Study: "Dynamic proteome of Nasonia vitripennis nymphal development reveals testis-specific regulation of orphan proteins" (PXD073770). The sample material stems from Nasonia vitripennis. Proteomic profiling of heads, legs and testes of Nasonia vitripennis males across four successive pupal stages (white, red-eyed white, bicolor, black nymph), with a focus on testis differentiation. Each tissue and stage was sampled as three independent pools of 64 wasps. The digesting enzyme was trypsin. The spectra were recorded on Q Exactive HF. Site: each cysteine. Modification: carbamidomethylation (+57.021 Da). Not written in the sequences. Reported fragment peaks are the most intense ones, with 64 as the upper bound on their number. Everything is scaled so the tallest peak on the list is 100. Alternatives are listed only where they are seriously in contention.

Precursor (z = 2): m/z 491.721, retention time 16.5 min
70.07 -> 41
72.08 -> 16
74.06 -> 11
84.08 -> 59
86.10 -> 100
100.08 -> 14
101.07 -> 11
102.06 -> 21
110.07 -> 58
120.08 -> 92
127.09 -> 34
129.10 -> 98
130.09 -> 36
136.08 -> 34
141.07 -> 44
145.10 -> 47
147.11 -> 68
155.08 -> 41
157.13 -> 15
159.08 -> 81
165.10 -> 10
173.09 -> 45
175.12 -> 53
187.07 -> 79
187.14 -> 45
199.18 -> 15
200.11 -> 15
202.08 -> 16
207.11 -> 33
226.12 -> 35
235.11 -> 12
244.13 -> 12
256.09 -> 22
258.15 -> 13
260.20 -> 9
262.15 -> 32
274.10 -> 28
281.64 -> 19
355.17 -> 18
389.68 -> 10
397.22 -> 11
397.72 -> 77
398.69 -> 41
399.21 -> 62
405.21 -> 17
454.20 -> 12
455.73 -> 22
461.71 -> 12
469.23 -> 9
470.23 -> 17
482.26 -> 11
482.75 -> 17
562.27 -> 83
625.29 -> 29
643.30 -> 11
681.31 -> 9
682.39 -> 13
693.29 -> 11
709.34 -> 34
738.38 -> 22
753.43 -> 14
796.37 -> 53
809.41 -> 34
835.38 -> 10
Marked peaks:
y1 175.12
y2 262.15
y3 399.21
y4 562.27
y4^2 281.64
y5 709.34
y5^2 355.17
y6 796.37
y6^2 398.69
b2 187.07
b3 274.10
y6-18^2 389.68
y7-18^2 454.20
b3-18 256.09
a2 159.08
imm. E 102.06
imm. H 110.07
imm. F 120.08
imm. Y 136.08
ID: GESFYHSR - 99%
PTMs: none | Molecular formula: C43H59N13O14 | Cleavages seen: 6 of 7 | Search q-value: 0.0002 | Precursor neutral mass: 981.427 Da | Residues the ladder does not order: G1-E2